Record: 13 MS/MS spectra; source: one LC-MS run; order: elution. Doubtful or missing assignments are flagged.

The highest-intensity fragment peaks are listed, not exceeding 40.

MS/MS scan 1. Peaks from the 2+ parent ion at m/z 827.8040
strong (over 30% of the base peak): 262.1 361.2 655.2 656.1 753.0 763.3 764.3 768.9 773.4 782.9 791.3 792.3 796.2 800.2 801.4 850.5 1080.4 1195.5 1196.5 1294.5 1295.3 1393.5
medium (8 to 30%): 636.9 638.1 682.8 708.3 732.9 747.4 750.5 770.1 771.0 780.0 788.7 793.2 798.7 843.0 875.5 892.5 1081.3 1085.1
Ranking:
#1 NM(ox)VVDDDSPEM(ox)Y(ph)K 0.99
Modified residues: oxidation on M2, oxidation on M11 and phosphorylation on Y12
Intensity explained: 39%
Bond coverage: 7 of 12
Neutral mass: 1653.593 Da
Fragment annotation: {"763.3": "y5+", "850.5": "y6+", "1195.5": "y9+", "1196.5": "y9+ iso1", "1294.5": "y10+", "361.2": "b3+", "1393.5": "y11+", "1080.4": "y8+", "262.1": "b2+", "1295.3": "y10+ iso1", "771.0": "y12++", "1081.3": "y8+ iso1", "892.5": "b8+"}

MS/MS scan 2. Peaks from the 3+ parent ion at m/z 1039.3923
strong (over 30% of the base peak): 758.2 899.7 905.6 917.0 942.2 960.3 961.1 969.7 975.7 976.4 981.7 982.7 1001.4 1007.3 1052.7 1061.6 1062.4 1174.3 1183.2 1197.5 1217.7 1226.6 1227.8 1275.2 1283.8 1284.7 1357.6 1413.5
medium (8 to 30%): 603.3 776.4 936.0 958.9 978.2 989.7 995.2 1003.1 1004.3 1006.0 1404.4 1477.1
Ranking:
#1 SSTQM(ox)NSY(ph)SDSGY(ph)QEAGSFHNSQNVSK 0.70
#2 something else 0.30
Neutral mass: 3115.155 Da
Fragment annotation: {"1061.6": "y19++", "1283.8": "y22++", "1226.6": "y21++", "1183.2": "y20++", "960.3": "y17++", "981.7": "y25+++", "1197.5": "b10+", "917.0": "y16++", "776.4": "y7+", "995.2": "b8+"}

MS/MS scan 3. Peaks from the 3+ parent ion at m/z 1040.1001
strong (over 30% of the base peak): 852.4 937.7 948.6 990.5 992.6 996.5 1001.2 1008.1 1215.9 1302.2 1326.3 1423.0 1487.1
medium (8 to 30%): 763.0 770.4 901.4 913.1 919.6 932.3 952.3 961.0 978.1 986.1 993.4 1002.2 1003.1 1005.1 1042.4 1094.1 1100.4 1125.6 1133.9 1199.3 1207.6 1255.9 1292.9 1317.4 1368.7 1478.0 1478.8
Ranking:
#1 APQTAPSAQQQRPYGYEQGQY(ph)GNY(ph)QQ 0.85
#2 something else 0.15
Modified residues: phosphorylation on Y21 and phosphorylation on Y24
Intensity explained: 30%
Bond coverage: 7 of 25
Neutral mass: 3117.278 Da
Fragment annotation: {"1423.0": "b24++", "1215.9": "b21++", "937.7": "b17++", "1001.2": "b18++", "852.4": "b9+", "992.6": "b18-H2O++", "1094.1": "b20++", "763.0": "b14++", "1133.9": "y17++", "932.3": "y6+"}

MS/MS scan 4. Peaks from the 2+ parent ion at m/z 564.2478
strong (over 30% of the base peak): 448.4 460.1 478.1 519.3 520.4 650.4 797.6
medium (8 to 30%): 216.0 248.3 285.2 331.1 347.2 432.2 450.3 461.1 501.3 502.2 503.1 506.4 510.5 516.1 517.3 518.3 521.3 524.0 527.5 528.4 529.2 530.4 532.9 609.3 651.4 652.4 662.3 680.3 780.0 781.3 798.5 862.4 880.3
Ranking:
#1 Y(ph)SFMATVTK 0.99
Modified residues: phosphorylation on Y1
Intensity explained: 70%
Bond coverage: 6 of 8
Neutral mass: 1126.481 Da
Fragment annotation: {"519.3": "y5+", "448.4": "y4+", "650.4": "y6+", "797.6": "y7+", "520.4": "y5+ iso1", "460.1": "b3-H2O+", "478.1": "b3+", "680.3": "b5+", "501.3": "y5-H2O+", "651.4": "y6+ iso1", "862.4": "b7-H2O+", "216.0": "a1+", "331.1": "b2+", "248.3": "y2+", "347.2": "y3+", "609.3": "b4+", "450.3": "a3+", "461.1": "b3-H2O+ iso1", "880.3": "b7+", "798.5": "y7+ iso1", "781.3": "b6+", "662.3": "b5-H2O+"}

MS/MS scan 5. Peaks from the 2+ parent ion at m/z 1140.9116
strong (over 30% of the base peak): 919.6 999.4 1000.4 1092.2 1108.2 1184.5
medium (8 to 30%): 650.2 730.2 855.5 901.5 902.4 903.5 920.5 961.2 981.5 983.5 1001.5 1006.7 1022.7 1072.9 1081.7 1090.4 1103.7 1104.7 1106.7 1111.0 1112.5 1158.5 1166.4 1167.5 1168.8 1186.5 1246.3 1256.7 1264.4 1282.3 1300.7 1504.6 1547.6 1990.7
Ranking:
#1 TASDTDS[+79.9663]SYC[+58.0055]IPTAGM[+15.9949]S[+79.9663]PSR 0.20
#2 TAS[+79.9663]DTDSSYC[+58.0055]IPTAGM[+15.9949]S[+79.9663]PSR 0.15
#3 TASDTDSS[+79.9663]YC[+58.0055]IPTAGM[+15.9949]S[+79.9663]PSR 0.15
#4 TASDT[+79.9663]DSSYC[+58.0055]IPTAGM[+15.9949]S[+79.9663]PSR 0.05
#5 something else 0.45
These differ only in where the modification sits.
Neutral mass: 2279.809 Da
Fragment annotation (first sequence): {"999.4": "y9+", "1000.4": "y9+ iso1", "1184.5": "b11-H3PO4+", "1092.2": "parent-H3PO4++", "902.4": "y8+", "730.2": "y6+", "1090.4": "y19++", "981.5": "y9-H2O+", "901.5": "y9-H3PO4+", "1264.4": "b11-H2O+", "1282.3": "b11+", "1112.5": "y10+"}

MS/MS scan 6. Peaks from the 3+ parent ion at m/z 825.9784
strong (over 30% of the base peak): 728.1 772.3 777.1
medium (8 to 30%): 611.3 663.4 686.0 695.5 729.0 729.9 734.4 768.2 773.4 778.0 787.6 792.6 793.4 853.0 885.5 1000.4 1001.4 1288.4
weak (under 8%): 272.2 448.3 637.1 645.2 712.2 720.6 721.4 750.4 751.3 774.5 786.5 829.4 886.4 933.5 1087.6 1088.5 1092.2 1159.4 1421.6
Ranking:
#1 TPQASTY[+79.9663]SY[+79.9663]ETSDLC[+58.0055]YTAEK 0.25
#2 T[+79.9663]PQASTY[+79.9663]SYETSDLC[+58.0055]YTAEK 0.10
#3 TPQASTY[+79.9663]S[+79.9663]YETSDLC[+58.0055]YTAEK 0.10
#4 TPQAS[+79.9663]TY[+79.9663]SYETSDLC[+58.0055]YTAEK 0.05
#5 something else 0.50
These differ only in where the modification sits.
Neutral mass: 2474.913 Da
Fragment annotation (first sequence): {"772.3": "y6+", "695.5": "b11++", "885.5": "y7+", "773.4": "y6+ iso1", "1288.4": "b10+", "1000.4": "y8+", "611.3": "y5+", "853.0": "b14++", "1001.4": "y8+ iso1", "933.5": "b15++", "1087.6": "y9+", "448.3": "y4+", "1159.4": "b9+", "886.4": "y7+ iso1", "645.2": "b10++", "829.4": "b7+", "1088.5": "y9+ iso1"}

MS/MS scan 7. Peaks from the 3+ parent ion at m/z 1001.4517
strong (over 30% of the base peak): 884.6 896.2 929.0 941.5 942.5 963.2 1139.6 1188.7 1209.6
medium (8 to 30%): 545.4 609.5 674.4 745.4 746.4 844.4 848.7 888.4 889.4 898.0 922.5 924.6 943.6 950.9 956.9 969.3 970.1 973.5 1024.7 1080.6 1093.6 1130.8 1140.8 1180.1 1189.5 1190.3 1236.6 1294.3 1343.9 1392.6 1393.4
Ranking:
#1 M(ox)APTPIPTRS(ph)PSDSSTAST(ph)PVAEQIER 0.20
#2 M(ox)APT(ph)PIPTRSPSDSSTAST(ph)PVAEQIER 0.10
#3 M(ox)APTPIPTRS(ph)PSDSSTAS(ph)TPVAEQIER 0.05
#4 M(ox)APTPIPTRSPS(ph)DSSTAST(ph)PVAEQIER 0.05
#5 something else 0.60
These differ only in where the modification sits.
Neutral mass: 3001.333 Da
Fragment annotation (first sequence): {"941.5": "y8+", "1209.6": "y10+", "1139.6": "y21-H3PO4++ or y20++", "1188.7": "y21++", "929.0": "y25+++", "969.3": "parent-H3PO4+++", "745.4": "y6+", "848.7": "b17-H3PO4++", "1343.9": "y25-H3PO4++ or y24++", "674.4": "y5+", "844.4": "y7+", "1392.6": "y25++", "545.4": "y4+", "1024.7": "y9-H3PO4+"}

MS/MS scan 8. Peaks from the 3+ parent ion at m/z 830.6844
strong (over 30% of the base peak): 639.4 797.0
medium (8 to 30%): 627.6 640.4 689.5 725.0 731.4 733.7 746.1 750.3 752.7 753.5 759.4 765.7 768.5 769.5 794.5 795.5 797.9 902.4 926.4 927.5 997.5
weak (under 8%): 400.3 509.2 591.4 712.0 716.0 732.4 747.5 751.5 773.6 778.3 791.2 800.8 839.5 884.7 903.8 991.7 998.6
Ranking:
#1 TATC[+58.0055]HSSSS[+79.9663]PPIDAASAEPYGFR 0.20
#2 TATC[+58.0055]HS[+79.9663]SSSPPIDAASAEPYGFR 0.20
#3 TATC[+58.0055]HSS[+79.9663]SSPPIDAASAEPYGFR 0.20
#4 T[+79.9663]ATC[+58.0055]HSSSSPPIDAASAEPYGFR 0.10
#5 something else 0.30
These differ only in where the modification sits.
Neutral mass: 2489.031 Da
Fragment annotation (first sequence): {"797.0": "y22+++", "639.4": "y5+", "926.4": "y8+", "768.5": "y6+", "927.5": "y8+ iso1", "746.1": "y14++", "997.5": "y9+", "769.5": "y6+ iso1", "640.4": "y5+ iso1", "902.4": "b9-H3PO4+", "839.5": "y7+", "712.0": "b13++", "747.5": "b14++", "998.6": "y9+ iso1"}

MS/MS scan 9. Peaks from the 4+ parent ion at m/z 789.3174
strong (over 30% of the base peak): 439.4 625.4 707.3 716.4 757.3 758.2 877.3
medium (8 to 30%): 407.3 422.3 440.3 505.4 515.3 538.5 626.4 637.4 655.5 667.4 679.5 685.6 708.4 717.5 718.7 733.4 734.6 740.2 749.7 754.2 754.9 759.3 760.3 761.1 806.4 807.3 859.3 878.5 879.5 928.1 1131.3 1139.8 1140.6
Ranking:
#1 Y[+79.9663]SLADQTSGDQSPLPPC[+58.0055]T[+79.9663]PTPPC[+58.0055]AEM[+15.9949]R 0.25
#2 YSLADQTSGDQS[+79.9663]PLPPC[+58.0055]T[+79.9663]PTPPC[+58.0055]AEM[+15.9949]R 0.20
#3 YS[+79.9663]LADQTSGDQSPLPPC[+58.0055]T[+79.9663]PTPPC[+58.0055]AEM[+15.9949]R 0.10
#4 YSLADQTS[+79.9663]GDQSPLPPC[+58.0055]T[+79.9663]PTPPC[+58.0055]AEM[+15.9949]R 0.05
#5 something else 0.40
These differ only in where the modification sits.
Neutral mass: 3153.240 Da
Fragment annotation (first sequence): {"439.4": "y7++", "758.2": "b6+", "877.3": "y7+", "757.3": "y13-H3PO4++", "538.5": "y9++", "806.4": "y13++", "878.5": "y7+ iso1", "740.2": "b6-H2O+", "859.3": "b7+", "515.3": "b4+", "759.3": "b6+ iso1"}

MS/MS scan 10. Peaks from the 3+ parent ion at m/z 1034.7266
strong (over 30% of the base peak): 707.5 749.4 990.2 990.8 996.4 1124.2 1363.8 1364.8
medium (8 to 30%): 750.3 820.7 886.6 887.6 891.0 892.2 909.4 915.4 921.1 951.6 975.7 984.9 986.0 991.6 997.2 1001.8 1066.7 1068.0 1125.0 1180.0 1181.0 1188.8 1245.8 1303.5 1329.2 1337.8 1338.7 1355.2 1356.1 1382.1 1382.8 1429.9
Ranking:
#1 SGVSS(ph)DNEDDDDEEDGNY(ph)LHPSLFASK 0.35
#2 SGVS(ph)SDNEDDDDEEDGNY(ph)LHPSLFASK 0.35
#3 S(ph)GVSSDNEDDDDEEDGNY(ph)LHPSLFASK 0.15
#4 something else 0.15
These differ only in where the modification sits.
Neutral mass: 3101.158 Da
Fragment annotation (first sequence): {"707.5": "y12++", "749.4": "y7+", "1124.2": "y19++", "886.6": "y8+", "951.6": "y16++", "1245.8": "y21++", "750.3": "y7+ iso1", "887.6": "y8+ iso1", "1066.7": "y18++", "1303.5": "y22++", "1188.8": "y20++", "1429.9": "y24++ or b26-H3PO4++"}

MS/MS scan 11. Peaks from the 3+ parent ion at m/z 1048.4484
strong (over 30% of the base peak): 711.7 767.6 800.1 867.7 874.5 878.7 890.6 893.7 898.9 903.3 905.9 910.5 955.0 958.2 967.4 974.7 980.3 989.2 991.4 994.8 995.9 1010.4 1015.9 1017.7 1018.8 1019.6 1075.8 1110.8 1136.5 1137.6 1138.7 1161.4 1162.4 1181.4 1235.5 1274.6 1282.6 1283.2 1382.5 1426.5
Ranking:
#1 YESSLY(ph)SQEY(ph)SKPADVTPLNGFSEGSK 0.45
#2 YESSLY(ph)SQEYS(ph)KPADVTPLNGFSEGSK 0.10
#3 YESSLYS(ph)QEY(ph)SKPADVTPLNGFSEGSK 0.10
#4 YESSLY(ph)S(ph)QEYSKPADVTPLNGFSEGSK 0.05
#5 something else 0.30
These differ only in where the modification sits.
Neutral mass: 3142.323 Da
Fragment annotation (first sequence): {"1161.4": "y21++", "1136.5": "y11+", "989.2": "y18++", "1426.5": "y25++", "1282.6": "y22++", "1137.6": "y11+ iso1", "867.7": "y17++", "1235.5": "y12+", "955.0": "b15++"}

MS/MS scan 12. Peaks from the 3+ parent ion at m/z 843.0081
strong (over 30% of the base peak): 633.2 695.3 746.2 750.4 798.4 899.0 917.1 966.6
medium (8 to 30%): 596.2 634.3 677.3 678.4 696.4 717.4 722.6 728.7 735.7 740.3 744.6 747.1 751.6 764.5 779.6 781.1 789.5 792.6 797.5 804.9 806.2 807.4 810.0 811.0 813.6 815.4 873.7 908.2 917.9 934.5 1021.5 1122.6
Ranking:
#1 (pyro)-QGSPDQVS(ph)PVSEMTSTSLY(ph)QDK 0.70
#2 (pyro)-QGSPDQVSPVS(ph)EMTSTSLY(ph)QDK 0.15
#3 something else 0.15
These differ only in where the modification sits.
Neutral mass: 2526.002 Da
Fragment annotation (first sequence): {"917.1": "y15++", "695.3": "b7+", "633.2": "y4+", "746.2": "y5+", "966.6": "y16++", "899.0": "b18-H3PO4++", "1021.5": "y8+", "696.4": "b7+ iso1", "677.3": "b7-H2O+", "815.4": "y6-H2O+", "747.1": "y5+ iso1", "596.2": "b6+", "797.5": "b15++", "934.5": "y7+", "1122.6": "y9+", "634.3": "y4+ iso1"}

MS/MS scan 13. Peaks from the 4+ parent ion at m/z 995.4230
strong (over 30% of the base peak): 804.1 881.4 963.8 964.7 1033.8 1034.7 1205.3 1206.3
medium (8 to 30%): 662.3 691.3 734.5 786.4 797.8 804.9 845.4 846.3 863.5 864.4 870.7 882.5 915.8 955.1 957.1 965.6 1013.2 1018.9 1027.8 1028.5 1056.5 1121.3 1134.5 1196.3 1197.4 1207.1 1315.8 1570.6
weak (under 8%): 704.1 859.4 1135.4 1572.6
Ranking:
#1 SNFSSGPGFPEY(ph)GYPADTVWPAM(ox)EQVSSRPTS(ph)PEK 0.45
#2 SNFSSGPGFPEYGY(ph)PADTVWPAM(ox)EQVSSRPTS(ph)PEK 0.15
#3 SNFSSGPGFPEY(ph)GYPADTVWPAM(ox)EQVSS(ph)RPTSPEK 0.10
#4 SNFSSGPGFPEY(ph)GYPADTVWPAM(ox)EQVS(ph)SRPTSPEK 0.05
#5 something else 0.25
These differ only in where the modification sits.
Neutral mass: 3977.663 Da
Fragment annotation (first sequence): {"1033.8": "y26+++", "963.8": "y16++ or y17-H3PO4++", "1205.3": "y21++", "804.1": "y21+++", "881.4": "b9+", "863.5": "b9-H2O+", "870.7": "y15++", "882.5": "b9+ iso1", "1570.6": "b14+", "864.4": "b9-H2O+ iso1", "1121.3": "y19++", "1013.2": "y17++", "734.5": "b8+"}

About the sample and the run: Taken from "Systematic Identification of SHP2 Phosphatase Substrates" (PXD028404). Sample source (organism): Homo sapiens. Sample details: strain: HEK293 SHP2 knockout; material: cells; genotype: SHP2 C459S/D425A substrate-trapping mutant; treatment: EGF; extract: SHP2 substrate-trap immunoprecipitation, PolyMAC phosphopeptide enrichment. Digestion: trypsin. Spectra were recorded on LTQ Orbitrap Velos using CID fragmentation. MS2 resolution: low (0.5 m/z tolerance).